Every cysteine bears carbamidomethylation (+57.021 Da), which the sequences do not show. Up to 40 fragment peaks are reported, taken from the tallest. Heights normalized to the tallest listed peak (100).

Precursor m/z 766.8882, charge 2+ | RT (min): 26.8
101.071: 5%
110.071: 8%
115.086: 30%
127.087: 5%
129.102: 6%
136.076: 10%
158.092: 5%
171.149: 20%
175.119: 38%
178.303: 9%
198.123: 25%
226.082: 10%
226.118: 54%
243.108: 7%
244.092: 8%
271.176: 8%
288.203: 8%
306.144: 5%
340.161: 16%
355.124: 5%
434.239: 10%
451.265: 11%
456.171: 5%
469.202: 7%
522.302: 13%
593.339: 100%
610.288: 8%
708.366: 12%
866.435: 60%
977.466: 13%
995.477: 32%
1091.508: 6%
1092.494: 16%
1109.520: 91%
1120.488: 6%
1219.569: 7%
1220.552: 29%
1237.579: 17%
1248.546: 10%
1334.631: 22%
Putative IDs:
- VVPQNETGDAAYLR, 99%
PTMs: none
Chemical formula: C66H105N19O23
Monoisotopic mass: 1531.7631 Da
Mass error: -0.8 ppm
Intensity explained: 89%
Protein: 3-beta hydroxysteroid dehydrogenase/isomerase domain-containing protein (O3P69_000563, A0AAW0UWJ0)
Neutral mass: 1531.762 Da
Termini: one end was not made by the enzyme
Stretches of unproven order: T7-G8
Fragment annotation:
101.071: 5% (immonium Q)
110.071: 8% (?)
115.086: 30% (?)
127.087: 5% (?)
129.102: 6% (?)
136.076: 10% (immonium Y)
158.092: 5% (y1-17)
171.149: 20% (a2)
175.119: 38% (y1)
178.303: 9% (?)
198.123: 25% (internal PQ-28)
226.082: 10% (internal NE-18)
226.118: 54% (internal PQ)
243.108: 7% (internal QN)
244.092: 8% (internal NE)
271.176: 8% (y2-17)
288.203: 8% (y2)
306.144: 5% (internal AAY)
340.161: 16% (internal PQN)
355.124: 5% (?)
434.239: 10% (y3-17)
451.265: 11% (y3)
456.171: 5% (?)
469.202: 7% (internal PQNE)
522.302: 13% (y4)
593.339: 100% (y5)
610.288: 8% (y11-18^2)
708.366: 12% (y6)
866.435: 60% (y8)
977.466: 13% (y9-18)
995.477: 32% (y9)
1091.508: 6% (y10-18)
1092.494: 16% (y10-17)
1109.520: 91% (y10)
1120.488: 6% (?)
1219.569: 7% (y11-18)
1220.552: 29% (y11-17)
1237.579: 17% (y11)
1248.546: 10% (?)
1334.631: 22% (y12)

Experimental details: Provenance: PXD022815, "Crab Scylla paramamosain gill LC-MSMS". The sample comes from Scylla paramamosain. Label-free proteomics of mud crab gills to study responses to low (5 ppt) and high (33 ppt) salinity compared with 25 ppt control, after 6 hours and 10 days of exposure. Three individuals per group were sampled. Proteins were cut into peptides with trypsin. Instrument used: Orbitrap Fusion Lumos. Fragmentation used: HCD.